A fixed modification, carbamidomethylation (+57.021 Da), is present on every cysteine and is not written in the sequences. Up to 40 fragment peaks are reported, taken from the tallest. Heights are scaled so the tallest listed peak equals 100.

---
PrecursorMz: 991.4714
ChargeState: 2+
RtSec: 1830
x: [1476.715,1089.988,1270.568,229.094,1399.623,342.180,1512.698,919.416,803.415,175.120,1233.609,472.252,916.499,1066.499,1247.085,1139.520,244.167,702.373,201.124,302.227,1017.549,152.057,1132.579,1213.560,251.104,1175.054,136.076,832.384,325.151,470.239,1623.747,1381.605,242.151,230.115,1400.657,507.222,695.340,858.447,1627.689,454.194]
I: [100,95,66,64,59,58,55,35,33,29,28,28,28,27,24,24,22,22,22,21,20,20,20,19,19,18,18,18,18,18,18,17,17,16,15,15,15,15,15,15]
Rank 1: NNLQLEGFFSSSGEHTSK (very high)
PTMs: none; Calculated mass: 1980.9177 Da; Neutral mass: 1980.928 Da
Assignments:
y4 472.252
y8 832.384
y9 919.416
y10 1066.499
y11 1213.560
y12 1270.568
y13 1399.623
y14 1512.698
b2 229.094
b3 342.180
b4 470.239
y13-H2O 1381.605
y15-NH3 1623.747
b3-NH3 325.151
b6-NH3 695.340
int LQ 242.151

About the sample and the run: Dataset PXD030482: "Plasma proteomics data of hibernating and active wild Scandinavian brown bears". This one is from Ursus arctos arctos. The sample: material: blood plasma (EDTA); extract: 50K MWCO filter permeate. Digest: trypsin. MS instrument: Q Exactive HF | fragmentation: HCD.